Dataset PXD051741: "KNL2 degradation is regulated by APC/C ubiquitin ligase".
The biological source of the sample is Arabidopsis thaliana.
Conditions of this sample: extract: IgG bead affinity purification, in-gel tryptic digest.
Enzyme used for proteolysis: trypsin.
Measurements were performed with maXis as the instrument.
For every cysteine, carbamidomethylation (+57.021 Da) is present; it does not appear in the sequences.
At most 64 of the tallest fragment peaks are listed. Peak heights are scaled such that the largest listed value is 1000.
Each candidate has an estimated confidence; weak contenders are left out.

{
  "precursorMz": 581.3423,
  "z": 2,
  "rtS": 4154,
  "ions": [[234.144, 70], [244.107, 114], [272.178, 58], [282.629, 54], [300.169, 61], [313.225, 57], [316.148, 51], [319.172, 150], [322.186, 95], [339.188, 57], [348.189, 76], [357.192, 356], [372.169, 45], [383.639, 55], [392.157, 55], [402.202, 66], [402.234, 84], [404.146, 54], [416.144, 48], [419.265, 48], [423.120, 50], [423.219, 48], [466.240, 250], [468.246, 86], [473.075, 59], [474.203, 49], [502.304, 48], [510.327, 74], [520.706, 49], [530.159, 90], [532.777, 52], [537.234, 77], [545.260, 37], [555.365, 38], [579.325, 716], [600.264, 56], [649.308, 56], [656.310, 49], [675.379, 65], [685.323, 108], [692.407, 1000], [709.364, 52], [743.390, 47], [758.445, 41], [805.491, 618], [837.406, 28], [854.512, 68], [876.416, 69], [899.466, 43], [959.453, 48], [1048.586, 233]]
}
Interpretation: IGWLLLFSGR
Conf.: secure, 99%
Theoretical neutral mass: 1160.6706 Da
Mass error: -0.5 ppm
Matched intensity: 61%
Precursor neutral mass: 1160.670 Da
Peak annotations:
- y3, 319.172
- y4, 466.240
- y5, 579.325
- y6, 692.407
- y7, 805.491
- y9, 1048.586
- b3, 357.192
- y6-NH3, 675.379
- int GW, 244.107
- int WL, 300.169
- int LFS, 348.189